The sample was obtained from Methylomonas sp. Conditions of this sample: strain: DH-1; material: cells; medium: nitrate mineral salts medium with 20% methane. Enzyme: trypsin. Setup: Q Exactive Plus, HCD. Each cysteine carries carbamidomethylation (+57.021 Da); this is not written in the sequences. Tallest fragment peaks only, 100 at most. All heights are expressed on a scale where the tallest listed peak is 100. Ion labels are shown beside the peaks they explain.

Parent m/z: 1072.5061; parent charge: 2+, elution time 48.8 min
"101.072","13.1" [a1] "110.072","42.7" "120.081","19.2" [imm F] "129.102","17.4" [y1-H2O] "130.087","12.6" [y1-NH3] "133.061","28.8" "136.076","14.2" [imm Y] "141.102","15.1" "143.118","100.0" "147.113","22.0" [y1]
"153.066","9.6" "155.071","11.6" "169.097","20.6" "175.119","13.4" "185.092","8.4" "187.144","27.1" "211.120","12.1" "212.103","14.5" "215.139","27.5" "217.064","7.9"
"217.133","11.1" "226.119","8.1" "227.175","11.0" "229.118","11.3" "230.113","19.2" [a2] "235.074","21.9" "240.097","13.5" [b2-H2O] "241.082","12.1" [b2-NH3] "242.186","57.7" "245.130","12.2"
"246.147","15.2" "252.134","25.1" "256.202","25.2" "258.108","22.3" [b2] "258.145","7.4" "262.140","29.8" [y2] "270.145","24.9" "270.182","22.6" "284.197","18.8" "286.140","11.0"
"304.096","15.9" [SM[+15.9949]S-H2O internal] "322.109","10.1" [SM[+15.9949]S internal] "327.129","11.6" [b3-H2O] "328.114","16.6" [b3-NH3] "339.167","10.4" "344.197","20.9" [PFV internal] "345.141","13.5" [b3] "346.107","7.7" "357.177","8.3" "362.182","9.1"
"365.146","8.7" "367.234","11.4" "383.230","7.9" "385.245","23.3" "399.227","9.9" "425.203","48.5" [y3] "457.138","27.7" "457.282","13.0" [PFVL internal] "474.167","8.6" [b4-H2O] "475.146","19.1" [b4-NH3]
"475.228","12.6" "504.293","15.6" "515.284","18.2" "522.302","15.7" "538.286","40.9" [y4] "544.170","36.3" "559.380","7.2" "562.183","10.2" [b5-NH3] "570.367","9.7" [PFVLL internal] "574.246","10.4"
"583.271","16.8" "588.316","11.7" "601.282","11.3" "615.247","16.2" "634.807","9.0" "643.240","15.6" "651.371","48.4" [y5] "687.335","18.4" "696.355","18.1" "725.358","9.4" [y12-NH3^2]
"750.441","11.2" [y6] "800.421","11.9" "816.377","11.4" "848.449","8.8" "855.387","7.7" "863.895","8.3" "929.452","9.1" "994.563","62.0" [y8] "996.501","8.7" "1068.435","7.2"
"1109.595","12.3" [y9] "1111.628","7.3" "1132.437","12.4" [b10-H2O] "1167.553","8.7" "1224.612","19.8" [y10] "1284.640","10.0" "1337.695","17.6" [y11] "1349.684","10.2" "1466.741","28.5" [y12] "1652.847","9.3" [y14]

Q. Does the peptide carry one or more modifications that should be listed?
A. Yes, report oxidation on M4.

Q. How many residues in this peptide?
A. Residues: 18.

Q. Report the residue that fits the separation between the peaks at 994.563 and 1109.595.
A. A residue mass of 115.027, that of aspartate (D), matches the observed gap of 115.032.

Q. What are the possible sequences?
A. {"QESM[+15.9949]SVELDDPFVLLYDK": "99%"}

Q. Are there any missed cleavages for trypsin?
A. None.